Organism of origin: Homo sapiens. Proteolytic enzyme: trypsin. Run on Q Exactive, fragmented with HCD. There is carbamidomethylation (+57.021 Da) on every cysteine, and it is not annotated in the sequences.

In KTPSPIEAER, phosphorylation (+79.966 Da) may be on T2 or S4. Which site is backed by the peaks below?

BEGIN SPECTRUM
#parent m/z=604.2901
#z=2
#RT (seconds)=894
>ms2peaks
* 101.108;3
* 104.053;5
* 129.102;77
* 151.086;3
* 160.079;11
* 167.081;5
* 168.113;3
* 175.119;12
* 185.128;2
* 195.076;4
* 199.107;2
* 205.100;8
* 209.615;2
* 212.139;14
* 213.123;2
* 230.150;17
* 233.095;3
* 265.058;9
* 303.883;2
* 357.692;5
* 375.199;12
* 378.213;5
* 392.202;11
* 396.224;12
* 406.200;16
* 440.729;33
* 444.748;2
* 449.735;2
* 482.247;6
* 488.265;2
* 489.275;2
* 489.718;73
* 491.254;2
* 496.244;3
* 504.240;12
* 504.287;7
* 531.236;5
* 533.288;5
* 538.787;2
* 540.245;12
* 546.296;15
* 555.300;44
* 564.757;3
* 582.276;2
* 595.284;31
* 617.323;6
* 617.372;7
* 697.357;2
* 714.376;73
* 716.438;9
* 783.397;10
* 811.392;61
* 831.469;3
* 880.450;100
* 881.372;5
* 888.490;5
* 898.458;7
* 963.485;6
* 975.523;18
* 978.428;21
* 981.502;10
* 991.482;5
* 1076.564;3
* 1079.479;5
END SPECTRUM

The site that agrees with b2 at 230.150, y8(2+) at 489.718 and y8 at 978.428 is S4 and not T2. Position of the modification: S4. Written out: KTPS[+79.9663]PIEAER.

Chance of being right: 99%
Peak identities: y8-H3PO4 (880.450), y8(2+) (489.718), y6 (714.376), precursor-H3PO4(2+) (555.300), y8-H3PO4(2+) (440.729), precursor-H2O(2+) (595.284), y8 (978.428), b2 (230.150), b2-H2O (212.139), y3 (375.199), y9(2+) (540.245), y4 (504.240), b4-H3PO4 (396.224), y1 (175.119), y7-H3PO4(2+) (392.202), y9-H3PO4 (981.502), y7-H3PO4 (783.397), internal PS[+79.9663] (265.058), y5 (617.323), y6(2+) (357.692), y7 (881.372), y9-H2O(2+) (531.236), y9 (1079.479), a1 (101.108), internal TP (199.107), b2-NH3 (213.123), y6-NH3 (697.357), y9-H3PO4(2+) (491.254)